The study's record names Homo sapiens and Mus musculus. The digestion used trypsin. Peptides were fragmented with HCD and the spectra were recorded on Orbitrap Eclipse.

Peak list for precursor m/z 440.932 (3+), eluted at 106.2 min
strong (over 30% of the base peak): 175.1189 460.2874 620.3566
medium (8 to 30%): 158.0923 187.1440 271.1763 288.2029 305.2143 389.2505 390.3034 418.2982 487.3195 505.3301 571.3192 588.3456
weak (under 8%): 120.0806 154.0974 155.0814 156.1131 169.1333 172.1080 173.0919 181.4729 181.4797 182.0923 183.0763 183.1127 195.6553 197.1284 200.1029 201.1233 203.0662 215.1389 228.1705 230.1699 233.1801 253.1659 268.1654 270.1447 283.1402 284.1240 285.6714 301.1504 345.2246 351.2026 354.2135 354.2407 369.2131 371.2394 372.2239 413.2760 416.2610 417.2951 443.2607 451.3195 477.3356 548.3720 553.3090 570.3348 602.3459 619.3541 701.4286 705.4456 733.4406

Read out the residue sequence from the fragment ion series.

Precursor m/z 440.932 at 3+ works out to 1319.774 Da neutral mass.

y series | from C-terminus | start H2O + H+ (19.018):
y1 175.1189: +156.1011 = R
y2 288.2029: +113.0840 = L/I
y3 389.2505: +101.0476 = T
y4 460.2874: +71.0369 = A
y5 588.3456: +128.0582 = Q
y6 701.4286: +113.0830 = L/I
From the last y ion up to MH+: 619.35 = residues not identified by this step

b series, read from the N-terminus, starting from a proton (1.007):
b1 418.2982: +417.2909 = L/I with the terminal +304.21
b2 505.3301: +87.0319 = S
b3 620.3566: +115.0265 = D
b4 733.4406: +113.0840 = L/I

With a calculated mass of 1319.773 Da, (tmtpro)-LSDLQATLR is the matched peptide. The masses do not tell L from I, so that choice is not read from the ladders.

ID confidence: near certain
Peaks accounted for: 175.1189 [y1], 288.2029 [y2], 389.2505 [y3], 460.2874 [y4], 588.3456 [y5], 701.4286 [y6], 418.2982 [b1], 505.3301 [b2], 620.3566 [b3], 733.4406 [b4], 158.0923 [y1-NH3], 271.1763 [y2-NH3], 371.2394 [y3-H2O], 372.2239 [y3-NH3], 443.2607 [y4-NH3], 570.3348 [y5-H2O], 571.3192 [y5-NH3], 285.6714 [y5-H2O++], 487.3195 [b2-H2O], 602.3459 [b3-H2O], 390.3034 [a1], 477.3356 [a2], 705.4456 [a4], 155.0814 [AT-H2O internal], 172.1080 [QA-CO internal], 173.0919 [AT internal], 187.1440 [TL-CO internal], 197.1284 [TL-H2O internal], 200.1029 [QA internal], 203.0662 [SD internal], 215.1389 [TL internal], 283.1402 [QAT-H2O internal], 301.1504 [QAT internal], 305.2143 [whole tag]